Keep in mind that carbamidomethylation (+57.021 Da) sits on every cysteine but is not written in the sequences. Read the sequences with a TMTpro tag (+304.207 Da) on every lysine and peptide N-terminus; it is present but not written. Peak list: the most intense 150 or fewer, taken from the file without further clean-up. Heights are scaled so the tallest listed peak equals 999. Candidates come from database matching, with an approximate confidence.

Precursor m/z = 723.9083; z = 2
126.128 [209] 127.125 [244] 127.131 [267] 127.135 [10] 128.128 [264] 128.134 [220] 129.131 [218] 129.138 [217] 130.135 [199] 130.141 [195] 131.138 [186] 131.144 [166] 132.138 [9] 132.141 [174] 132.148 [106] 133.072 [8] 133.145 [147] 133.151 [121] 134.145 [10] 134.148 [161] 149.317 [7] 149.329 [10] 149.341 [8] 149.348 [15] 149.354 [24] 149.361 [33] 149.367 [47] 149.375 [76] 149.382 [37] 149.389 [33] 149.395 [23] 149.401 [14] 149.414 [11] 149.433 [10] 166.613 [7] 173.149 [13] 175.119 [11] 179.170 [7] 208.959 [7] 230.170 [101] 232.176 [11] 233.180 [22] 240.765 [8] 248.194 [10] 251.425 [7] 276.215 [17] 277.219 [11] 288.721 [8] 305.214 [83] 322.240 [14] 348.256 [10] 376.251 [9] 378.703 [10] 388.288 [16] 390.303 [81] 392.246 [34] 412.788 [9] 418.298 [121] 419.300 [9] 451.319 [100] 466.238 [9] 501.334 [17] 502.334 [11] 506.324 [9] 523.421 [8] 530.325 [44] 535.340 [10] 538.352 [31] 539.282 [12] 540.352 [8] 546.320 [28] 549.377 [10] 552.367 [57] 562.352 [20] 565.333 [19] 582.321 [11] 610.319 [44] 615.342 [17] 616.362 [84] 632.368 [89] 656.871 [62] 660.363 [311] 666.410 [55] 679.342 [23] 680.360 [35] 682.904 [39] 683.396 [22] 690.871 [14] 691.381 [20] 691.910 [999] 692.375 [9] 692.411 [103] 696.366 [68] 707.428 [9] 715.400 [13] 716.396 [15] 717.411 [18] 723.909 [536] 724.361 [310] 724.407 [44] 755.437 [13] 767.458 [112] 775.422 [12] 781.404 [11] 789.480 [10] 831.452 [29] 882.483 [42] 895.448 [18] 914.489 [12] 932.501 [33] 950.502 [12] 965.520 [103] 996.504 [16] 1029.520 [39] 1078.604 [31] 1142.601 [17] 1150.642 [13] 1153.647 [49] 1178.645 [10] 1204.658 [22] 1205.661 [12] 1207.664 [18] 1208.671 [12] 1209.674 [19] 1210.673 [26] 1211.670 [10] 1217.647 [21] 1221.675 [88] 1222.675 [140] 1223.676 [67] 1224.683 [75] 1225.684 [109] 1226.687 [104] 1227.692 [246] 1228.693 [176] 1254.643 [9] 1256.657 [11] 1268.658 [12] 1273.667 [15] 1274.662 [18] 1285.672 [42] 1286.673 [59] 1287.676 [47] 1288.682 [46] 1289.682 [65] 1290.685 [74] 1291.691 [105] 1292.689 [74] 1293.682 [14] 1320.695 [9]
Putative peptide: LM(ox)DTNTK
Assignment confidence: 0.90
Mods: oxidation on M2
Formula: C49[13C]14H109N11[15N]4O20S
Calculated mass: 1445.8045 Da
Mass error: -1.7 ppm
Intensity explained: 60%
Taxon: Homo sapiens
Peak labels: tag reporter at 126.128 | tag reporter at 127.125 | tag reporter at 127.131 | tag reporter at 127.135 | tag reporter at 128.128 | tag reporter at 128.134 | tag reporter at 129.131 | tag reporter at 129.138 | tag reporter at 130.135 | tag reporter at 130.141 | tag reporter at 131.138 | tag reporter at 131.144 | tag reporter at 132.138 | tag reporter at 132.141 | tag reporter at 132.148 | tag reporter at 133.145 | tag reporter at 133.151 | tag reporter at 134.145 | tag reporter at 134.148 | tag ion at 305.214 | a1 at 390.303 | b1 at 418.298 | b1+i at 419.300 | y1 at 451.319 | b2-64 at 501.334 | b2-64+i at 502.334 | y2-17 at 535.340 | y2 at 552.367 | b2 at 565.333 | b3-64 at 616.362 | y3 at 666.410 | b3 at 680.360 | prec-64^2 at 691.910 | prec-64^2+i at 692.411 | prec-17^2 at 715.400 | b4-64 at 717.411 | prec^2 at 723.909 | prec^2+i at 724.407 | y4 at 767.458 | b4 at 781.404 | b5-64 at 831.452 | y5 at 882.483 | b5 at 895.448 | b6-64 at 932.501 | y6-64 at 965.520 | b6 at 996.504 | y6 at 1029.520

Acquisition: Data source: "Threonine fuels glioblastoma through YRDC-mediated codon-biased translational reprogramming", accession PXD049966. The material is from Homo sapiens. Sample conditions: strain: GSC456; material: glioblastoma stem cells; health: glioblastoma; fraction: 04. enzyme=trypsin. MS/MS on Orbitrap Fusion Lumos, fragmentation by HCD.